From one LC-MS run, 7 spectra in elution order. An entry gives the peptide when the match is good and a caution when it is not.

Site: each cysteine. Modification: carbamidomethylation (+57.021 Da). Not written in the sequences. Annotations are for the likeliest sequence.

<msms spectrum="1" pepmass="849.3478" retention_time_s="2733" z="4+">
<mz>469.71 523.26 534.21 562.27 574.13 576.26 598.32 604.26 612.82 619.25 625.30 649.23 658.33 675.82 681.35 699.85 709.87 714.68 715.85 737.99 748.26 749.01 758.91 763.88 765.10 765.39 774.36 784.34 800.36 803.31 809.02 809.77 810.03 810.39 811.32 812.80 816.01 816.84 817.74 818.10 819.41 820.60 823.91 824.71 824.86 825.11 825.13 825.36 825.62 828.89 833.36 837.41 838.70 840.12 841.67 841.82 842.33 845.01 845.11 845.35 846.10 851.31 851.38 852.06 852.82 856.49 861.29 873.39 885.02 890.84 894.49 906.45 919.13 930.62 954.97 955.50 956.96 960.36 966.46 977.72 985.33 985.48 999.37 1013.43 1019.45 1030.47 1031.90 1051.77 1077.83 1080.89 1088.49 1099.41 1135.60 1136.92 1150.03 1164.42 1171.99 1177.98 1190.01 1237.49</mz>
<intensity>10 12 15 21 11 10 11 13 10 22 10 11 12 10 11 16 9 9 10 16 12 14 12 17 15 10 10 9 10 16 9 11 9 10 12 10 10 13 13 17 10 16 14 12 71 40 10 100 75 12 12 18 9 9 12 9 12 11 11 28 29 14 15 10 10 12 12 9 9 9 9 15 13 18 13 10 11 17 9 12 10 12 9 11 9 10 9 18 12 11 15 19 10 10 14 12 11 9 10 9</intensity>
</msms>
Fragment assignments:
* 469.71 = y7(2+)
* 748.26 = y11(2+)
* 861.29 = y13(2+) +PE
* 1136.92 = y17(2+)
* 841.67 = y19(3+) +IH
* 1013.43 = y23(3+)
* 985.48 = b8
* 699.85 = b11(2+) +HIY
* 763.88 = b12(2+) +Q
* 837.41 = b13(2+) +F
* 1030.47 = b16(2+) +PEC
* 1237.49 = y10-98
* 619.25 = y10-98(2+)
* 828.89 = b13-17(2+)
* 824.86 = precursor-98(4+)
* 845.11 = precursor-17(4+)
* 825.11 = precursor-98(4+) iso1
* 825.36 = precursor-98(4+) iso2
* 825.62 = precursor-98(4+) iso3
* 845.35 = precursor-17(4+) iso1
Candidate: DQLKEEEIHIYQFPECDS[Phospho]DEDEDFKR (prob. 90%)
Molecular formula: C142H209N36O57PS | Protein's organism: Homo sapiens

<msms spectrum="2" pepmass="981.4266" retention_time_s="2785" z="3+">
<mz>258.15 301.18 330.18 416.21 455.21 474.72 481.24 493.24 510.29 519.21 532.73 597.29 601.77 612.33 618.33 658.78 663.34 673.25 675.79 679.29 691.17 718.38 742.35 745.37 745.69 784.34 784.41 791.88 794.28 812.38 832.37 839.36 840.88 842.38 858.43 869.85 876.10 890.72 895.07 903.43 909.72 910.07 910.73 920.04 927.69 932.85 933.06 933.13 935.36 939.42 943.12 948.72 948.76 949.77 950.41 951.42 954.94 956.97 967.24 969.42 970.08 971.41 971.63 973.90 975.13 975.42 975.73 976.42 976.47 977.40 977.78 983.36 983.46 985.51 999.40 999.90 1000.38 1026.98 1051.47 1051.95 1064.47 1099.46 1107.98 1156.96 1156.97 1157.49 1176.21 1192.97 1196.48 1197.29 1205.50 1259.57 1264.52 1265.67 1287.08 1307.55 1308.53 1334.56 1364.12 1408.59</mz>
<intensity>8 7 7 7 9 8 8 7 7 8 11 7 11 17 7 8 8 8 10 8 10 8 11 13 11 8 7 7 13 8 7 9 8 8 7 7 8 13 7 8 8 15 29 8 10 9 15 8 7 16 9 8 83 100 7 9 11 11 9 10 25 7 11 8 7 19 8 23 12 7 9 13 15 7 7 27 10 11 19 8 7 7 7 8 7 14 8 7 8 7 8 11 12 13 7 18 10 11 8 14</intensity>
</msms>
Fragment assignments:
* 474.72 = y8(2+)
* 673.25 = y11(2+) +S[Phospho]DD
* 999.40 = y16(2+)
* 1099.46 = y18(2+) +SL
* 1156.97 = y19(2+) +D
* 1307.55 = y22(2+) +STL
* 1364.12 = y23(2+) +I
* 416.21 = b5
* 745.37 = b8 +TLD
* 258.15 = y2-18
* 950.41 = y16-98(2+)
* 1107.98 = y19-98(2+)
* 612.33 = b7-18
* 948.76 = precursor-98(3+)
* 975.42 = precursor-18(3+)
Candidate: AGSISTLDSLDFARYS[Phospho]DDGNRETDEK (prob. 70%) / AGSISTLDSLDFARY[Phospho]SDDGNRETDEK (prob. 15%) / none of these (prob. 15%)
Protein's organism: Homo sapiens

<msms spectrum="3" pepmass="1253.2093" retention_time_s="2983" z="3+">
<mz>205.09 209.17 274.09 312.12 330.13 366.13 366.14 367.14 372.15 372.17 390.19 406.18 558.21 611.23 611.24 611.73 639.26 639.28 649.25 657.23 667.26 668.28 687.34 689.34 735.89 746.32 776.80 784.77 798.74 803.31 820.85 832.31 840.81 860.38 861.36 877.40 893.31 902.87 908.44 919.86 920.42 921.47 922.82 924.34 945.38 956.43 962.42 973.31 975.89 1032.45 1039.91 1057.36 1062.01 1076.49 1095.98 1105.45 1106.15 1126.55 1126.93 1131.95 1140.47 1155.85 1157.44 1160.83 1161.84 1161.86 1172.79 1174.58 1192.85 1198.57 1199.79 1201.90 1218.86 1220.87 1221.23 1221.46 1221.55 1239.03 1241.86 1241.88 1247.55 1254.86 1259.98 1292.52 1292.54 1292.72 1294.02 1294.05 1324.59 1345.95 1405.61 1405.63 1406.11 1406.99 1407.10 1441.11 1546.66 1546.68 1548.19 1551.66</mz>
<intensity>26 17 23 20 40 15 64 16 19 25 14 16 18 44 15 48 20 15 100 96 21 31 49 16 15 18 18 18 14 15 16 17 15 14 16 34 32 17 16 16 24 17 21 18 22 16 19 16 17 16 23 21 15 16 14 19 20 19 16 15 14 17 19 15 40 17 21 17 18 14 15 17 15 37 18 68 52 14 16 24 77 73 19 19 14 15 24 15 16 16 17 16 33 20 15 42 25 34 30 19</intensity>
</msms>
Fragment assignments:
* 687.34 = y6
* 820.85 = y14(2+)
* 1292.54 = y23(2+)
* 1441.11 = y26(2+) +PTV
* 667.26 = b6
* 877.40 = b8 +PL
* 1174.58 = b11 +PTV
* 1405.63 = b14 +GSS
* 924.34 = y8-17
* 1157.44 = y10-18
* 649.25 = b6-18
* 746.32 = b7-18
* 860.38 = b8-17
* 956.43 = b9-18
* 1551.66 = b15-17
* 1247.55 = precursor-17(3+)
Candidate: NYQSSSPLPTVGSSYSSPDYSLQHFSSS[Phospho]PESQAR (prob. 30%) / NYQSSSPLPTVGSSYSSPDYSLQHFS[Phospho]SSPESQAR (prob. 15%) / NYQSSSPLPTVGSSYSSPDYSLQHFSS[Phospho]SPESQAR (prob. 10%) / none of these (prob. 45%)

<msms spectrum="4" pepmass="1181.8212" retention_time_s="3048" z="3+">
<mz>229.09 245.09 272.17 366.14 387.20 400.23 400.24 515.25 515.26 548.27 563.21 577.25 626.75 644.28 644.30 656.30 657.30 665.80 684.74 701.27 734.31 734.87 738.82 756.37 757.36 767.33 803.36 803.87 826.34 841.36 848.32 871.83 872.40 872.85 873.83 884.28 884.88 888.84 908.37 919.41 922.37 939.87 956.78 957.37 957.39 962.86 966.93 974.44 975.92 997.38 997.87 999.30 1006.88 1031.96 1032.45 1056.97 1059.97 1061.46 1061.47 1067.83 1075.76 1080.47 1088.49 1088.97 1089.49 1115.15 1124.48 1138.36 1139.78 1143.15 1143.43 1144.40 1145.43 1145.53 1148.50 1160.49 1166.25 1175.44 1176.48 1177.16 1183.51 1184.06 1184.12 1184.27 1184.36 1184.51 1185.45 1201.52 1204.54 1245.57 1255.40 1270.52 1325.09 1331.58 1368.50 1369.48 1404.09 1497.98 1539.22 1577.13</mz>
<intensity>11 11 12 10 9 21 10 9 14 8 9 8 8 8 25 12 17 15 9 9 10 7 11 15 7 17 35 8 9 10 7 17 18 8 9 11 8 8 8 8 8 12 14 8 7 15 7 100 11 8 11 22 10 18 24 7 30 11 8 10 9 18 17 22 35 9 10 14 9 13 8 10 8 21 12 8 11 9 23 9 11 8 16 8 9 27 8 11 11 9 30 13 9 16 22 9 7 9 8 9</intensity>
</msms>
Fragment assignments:
* 272.17 = y2 +PR
* 400.23 = y3 +Q
* 515.26 = y4 +D
* 644.30 = y5 +E
* 872.40 = y7 +DL
* 1201.52 = y10 +DDV
* 738.82 = y12(2+) +FQ
* 767.33 = y13(2+) +G
* 974.44 = y17(2+)
* 1059.97 = y19(2+) +GN
* 1088.49 = y20(2+) +G
* 1184.36 = b11
* 1255.40 = b12 +A
* 1368.50 = b13 +L
* 1183.51 = y10-18
* 1184.51 = y10-17
* 656.30 = y11-18(2+)
* 957.37 = b10-98
* 1270.52 = b13-98
* 1160.49 = precursor-64(3+)
* 229.09 = int. GGN
Candidate: AAQQDS[Phospho]DSDGEALGGNPM[Oxidation]VAGFQDDVDLEDQPR (prob. 55%) / AAQQDSDS[Phospho]DGEALGGNPM[Oxidation]VAGFQDDVDLEDQPR (prob. 35%)
Protein's organism: Homo sapiens

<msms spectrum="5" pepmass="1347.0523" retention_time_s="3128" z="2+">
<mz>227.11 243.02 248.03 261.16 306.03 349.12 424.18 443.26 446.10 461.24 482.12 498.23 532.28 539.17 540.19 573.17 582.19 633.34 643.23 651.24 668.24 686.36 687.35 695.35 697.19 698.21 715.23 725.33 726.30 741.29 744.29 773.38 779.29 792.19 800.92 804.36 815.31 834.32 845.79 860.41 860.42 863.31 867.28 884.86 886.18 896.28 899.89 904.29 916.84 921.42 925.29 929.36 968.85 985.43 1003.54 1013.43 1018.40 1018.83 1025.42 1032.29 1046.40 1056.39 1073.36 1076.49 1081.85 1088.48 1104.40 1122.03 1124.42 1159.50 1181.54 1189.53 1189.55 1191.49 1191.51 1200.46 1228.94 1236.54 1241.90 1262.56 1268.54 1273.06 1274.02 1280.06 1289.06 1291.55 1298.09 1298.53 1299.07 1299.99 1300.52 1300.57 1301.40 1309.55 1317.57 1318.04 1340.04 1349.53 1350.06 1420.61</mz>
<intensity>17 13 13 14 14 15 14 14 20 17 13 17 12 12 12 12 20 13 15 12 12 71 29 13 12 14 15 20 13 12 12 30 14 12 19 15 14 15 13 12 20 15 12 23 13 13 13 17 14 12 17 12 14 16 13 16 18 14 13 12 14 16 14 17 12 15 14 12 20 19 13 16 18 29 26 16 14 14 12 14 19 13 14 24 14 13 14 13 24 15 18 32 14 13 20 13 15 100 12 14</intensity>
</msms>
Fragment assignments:
* 461.24 = y4
* 686.36 = y6 +PQ
* 773.38 = y7 +S
* 860.42 = y8 +S
* 1076.49 = y10 +ES
* 1191.51 = y11 +D
* 697.19 = b6
* 1274.02 = y23-17(2+)
* 1298.09 = precursor-98(2+)
Candidate: ESSS[Phospho]PESFITEEVDESSSPQQGTR (prob. 40%) / ESS[Phospho]SPESFITEEVDESSSPQQGTR (prob. 15%) / ESSSPESFIT[Phospho]EEVDESSSPQQGTR (prob. 10%) / ESSSPES[Phospho]FITEEVDESSSPQQGTR (prob. 10%) / none of these (prob. 25%)

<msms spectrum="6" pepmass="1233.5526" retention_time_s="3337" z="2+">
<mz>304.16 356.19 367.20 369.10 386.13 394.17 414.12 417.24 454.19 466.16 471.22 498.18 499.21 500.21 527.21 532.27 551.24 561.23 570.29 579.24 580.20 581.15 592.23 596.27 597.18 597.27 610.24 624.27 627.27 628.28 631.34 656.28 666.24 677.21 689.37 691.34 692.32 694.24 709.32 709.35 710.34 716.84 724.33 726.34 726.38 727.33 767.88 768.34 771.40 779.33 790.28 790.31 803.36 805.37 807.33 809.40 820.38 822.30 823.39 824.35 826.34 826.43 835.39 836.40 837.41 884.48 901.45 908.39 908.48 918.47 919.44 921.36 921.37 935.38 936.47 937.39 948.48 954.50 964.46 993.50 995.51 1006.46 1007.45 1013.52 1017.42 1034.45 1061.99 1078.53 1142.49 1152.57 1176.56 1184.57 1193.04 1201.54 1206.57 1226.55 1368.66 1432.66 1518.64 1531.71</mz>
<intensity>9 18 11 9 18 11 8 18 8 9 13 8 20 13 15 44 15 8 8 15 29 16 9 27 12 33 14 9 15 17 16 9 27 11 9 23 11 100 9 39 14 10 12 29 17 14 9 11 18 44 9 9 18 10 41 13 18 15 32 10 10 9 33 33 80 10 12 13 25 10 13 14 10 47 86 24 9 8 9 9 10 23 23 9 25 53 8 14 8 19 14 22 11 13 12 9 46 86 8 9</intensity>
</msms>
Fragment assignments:
* 304.16 = y2 +ER
* 417.24 = y3 +L
* 532.27 = y4 +D
* 631.34 = y5 +V
* 835.39 = y7 +GM[Oxidation]
* 948.48 = y8 +L
* 1206.57 = y10 +EE
* 1432.66 = y12 +PE
* 716.84 = y12(2+)
* 1531.71 = y13 +V
* 580.20 = b5
* 694.24 = b6 +N
* 807.33 = b7 +L
* 935.38 = b8 +Q
* 1034.45 = b9 +V
* 1518.64 = b13
* 771.40 = y7-64
* 884.48 = y8-64
* 1013.52 = y9-64
* 1368.66 = y12-64
* 367.20 = b4-98
* 596.27 = b6-98
* 677.21 = b6-17
* 709.35 = b7-98
* 790.31 = b7-17
* 837.41 = b8-98
* 936.47 = b9-98
* 1017.42 = b9-17
* 666.24 = a6
* 779.33 = a7
* 1006.46 = a9
* 1184.57 = precursor-98(2+)
* 471.22 = int. DNLQ
* 836.40 = y7 iso1
Candidate: LPS[Phospho]SDNLQVPEEELGM[Oxidation]VDLER (prob. 50%) / LPSS[Phospho]DNLQVPEEELGM[Oxidation]VDLER (prob. 45%)
Protein's organism: Homo sapiens

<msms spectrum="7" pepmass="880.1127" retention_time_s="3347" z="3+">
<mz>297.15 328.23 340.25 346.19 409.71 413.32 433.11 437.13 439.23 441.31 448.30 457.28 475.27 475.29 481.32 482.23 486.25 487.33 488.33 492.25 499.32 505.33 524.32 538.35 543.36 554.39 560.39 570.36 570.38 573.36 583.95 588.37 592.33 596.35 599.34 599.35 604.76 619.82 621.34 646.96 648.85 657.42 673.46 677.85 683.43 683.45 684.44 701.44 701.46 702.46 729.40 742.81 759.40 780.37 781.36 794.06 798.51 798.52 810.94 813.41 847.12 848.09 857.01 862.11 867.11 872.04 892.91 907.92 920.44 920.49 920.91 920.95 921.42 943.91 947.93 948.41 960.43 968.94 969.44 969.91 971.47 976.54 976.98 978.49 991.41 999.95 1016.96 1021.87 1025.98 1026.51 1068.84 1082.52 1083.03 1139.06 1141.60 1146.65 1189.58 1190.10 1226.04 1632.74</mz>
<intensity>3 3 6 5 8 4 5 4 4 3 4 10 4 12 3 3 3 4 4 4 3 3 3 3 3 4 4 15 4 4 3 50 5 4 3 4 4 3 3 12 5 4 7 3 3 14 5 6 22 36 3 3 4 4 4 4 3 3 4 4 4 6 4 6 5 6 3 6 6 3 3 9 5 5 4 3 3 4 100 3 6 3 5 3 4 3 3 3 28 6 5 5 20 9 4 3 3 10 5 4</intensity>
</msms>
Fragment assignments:
* 920.91 = y18(2+)
* 969.44 = y19(2+) +P
* 1025.98 = y20(2+) +L
* 1082.52 = y21(2+) +L
* 1139.06 = y22(2+) +L
* 1189.58 = y23(2+) +T
* 475.29 = b4
* 588.37 = b5 +L
* 701.46 = b6 +L
* 798.51 = b7 +P
* 920.44 = y19-98(2+)
* 960.43 = y19-18(2+)
* 457.28 = b4-18
* 570.36 = b5-18
* 683.45 = b6-18
* 673.46 = a6
* 441.31 = int. ITLL
* 920.95 = y19-98(2+) iso1
* 921.42 = y18(2+) iso1
Candidate: FITLLLPGGAQTAVRPGS[Phospho]PSTSTMR (prob. 40%) / FITLLLPGGAQTAVRPGSPS[Phospho]TSTMR (prob. 20%) / FITLLLPGGAQTAVRPGSPSTS[Phospho]TMR (prob. 15%) / FITLLLPGGAQTAVRPGSPST[Phospho]STMR (prob. 5%) / none of these (prob. 20%)
Protein's organism: Homo sapiens

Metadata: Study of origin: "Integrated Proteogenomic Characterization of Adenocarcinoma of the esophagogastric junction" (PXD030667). The sample was prepared from Homo sapiens. The protease used was trypsin. Instrument used: autoflex.